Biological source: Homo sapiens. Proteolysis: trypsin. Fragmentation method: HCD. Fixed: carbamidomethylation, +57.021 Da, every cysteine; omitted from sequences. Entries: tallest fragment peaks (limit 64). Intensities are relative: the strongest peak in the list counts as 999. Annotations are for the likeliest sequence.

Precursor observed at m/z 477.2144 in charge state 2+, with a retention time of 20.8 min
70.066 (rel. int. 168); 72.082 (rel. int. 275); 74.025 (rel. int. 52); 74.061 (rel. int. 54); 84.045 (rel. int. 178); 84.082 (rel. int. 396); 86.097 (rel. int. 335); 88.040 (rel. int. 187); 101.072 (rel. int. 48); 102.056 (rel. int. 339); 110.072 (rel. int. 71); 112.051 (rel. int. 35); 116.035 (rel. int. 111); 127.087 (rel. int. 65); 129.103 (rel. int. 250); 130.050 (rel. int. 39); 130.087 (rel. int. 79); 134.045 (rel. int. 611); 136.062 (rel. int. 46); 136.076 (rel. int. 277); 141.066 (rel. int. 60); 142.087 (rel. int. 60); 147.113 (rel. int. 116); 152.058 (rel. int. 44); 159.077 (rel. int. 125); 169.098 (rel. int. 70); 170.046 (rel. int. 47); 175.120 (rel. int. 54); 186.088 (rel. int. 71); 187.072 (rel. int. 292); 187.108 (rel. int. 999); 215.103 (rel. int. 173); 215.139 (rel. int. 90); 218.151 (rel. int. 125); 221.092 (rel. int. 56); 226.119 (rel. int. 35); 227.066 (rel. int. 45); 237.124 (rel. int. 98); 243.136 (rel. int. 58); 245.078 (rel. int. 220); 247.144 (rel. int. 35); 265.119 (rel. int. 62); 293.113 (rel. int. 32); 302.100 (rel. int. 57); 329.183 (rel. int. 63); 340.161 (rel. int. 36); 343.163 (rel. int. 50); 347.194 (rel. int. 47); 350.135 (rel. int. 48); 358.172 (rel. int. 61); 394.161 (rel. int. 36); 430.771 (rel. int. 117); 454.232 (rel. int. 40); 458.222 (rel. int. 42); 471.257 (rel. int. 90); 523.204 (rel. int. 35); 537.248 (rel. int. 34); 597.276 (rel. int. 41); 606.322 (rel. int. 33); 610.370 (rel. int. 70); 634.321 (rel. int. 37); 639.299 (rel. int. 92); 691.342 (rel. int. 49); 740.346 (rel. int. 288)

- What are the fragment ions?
  84.045 = E-H2O immonium, 84.082 = K-NH3 immonium, 86.097 = L/I immonium, 88.040 = D immonium, 102.056 = E immonium, 116.035 = y1-H2O, 134.045 = y1, 136.076 = Y immonium, 226.119 = b2-NH3, 245.078 = y2-H2O, 302.100 = y3-H2O, 340.161 = b3-H2O, 343.163 = internal NDI, 350.135 = internal YGE, 358.172 = b3, 454.232 = b4-NH3, 471.257 = b4, 606.322 = a5, 634.321 = b5, 691.342 = b6

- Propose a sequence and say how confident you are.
  KNDIYGED (99%)

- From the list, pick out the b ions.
  b3, b4, b5 and b6.